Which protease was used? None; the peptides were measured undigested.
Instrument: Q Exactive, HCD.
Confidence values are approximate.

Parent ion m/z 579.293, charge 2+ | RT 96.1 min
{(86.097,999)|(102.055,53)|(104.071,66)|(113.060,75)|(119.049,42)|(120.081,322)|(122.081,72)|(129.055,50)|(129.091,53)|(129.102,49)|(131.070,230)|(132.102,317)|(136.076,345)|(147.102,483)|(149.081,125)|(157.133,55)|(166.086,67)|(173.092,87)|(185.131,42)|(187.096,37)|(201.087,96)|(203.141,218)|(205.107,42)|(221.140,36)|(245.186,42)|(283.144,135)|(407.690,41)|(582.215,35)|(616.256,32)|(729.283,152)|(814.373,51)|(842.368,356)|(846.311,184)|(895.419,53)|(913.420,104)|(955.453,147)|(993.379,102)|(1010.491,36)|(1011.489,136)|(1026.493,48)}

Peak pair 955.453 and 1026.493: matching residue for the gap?
Measured gap 71.040 versus residue mass 71.037: a match to alanine (A).

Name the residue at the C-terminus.
L/I (leucine or isoleucine).

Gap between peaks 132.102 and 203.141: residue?
That is a gap of 71.039, so it matches alanine (A) (residue mass 71.037).

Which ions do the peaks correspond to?
132.102	y1 +L
203.141	y2 +A
201.087	b2 +AE
582.215	b5 +HED
729.283	b6 +F
842.368	b7 +L
955.453	b8 +L
1026.493	b9 +A
173.092	a2
814.373	a7
86.097	Imm-L/I
102.055	Imm-E
120.081	Imm-F

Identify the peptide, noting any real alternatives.
AEHEDFLLAL [99%]

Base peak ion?
The ion at m/z 86.097 is Imm-L/I, corresponding to the immonium ion of leucine or isoleucine.

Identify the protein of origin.
E3 ubiquitin-protein ligase RNF216 (RNF216, Q9NWF9), residues 490 to 499.

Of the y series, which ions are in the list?
y1 and y2.

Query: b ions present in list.
b2, b5, b6, b7, b8 and b9.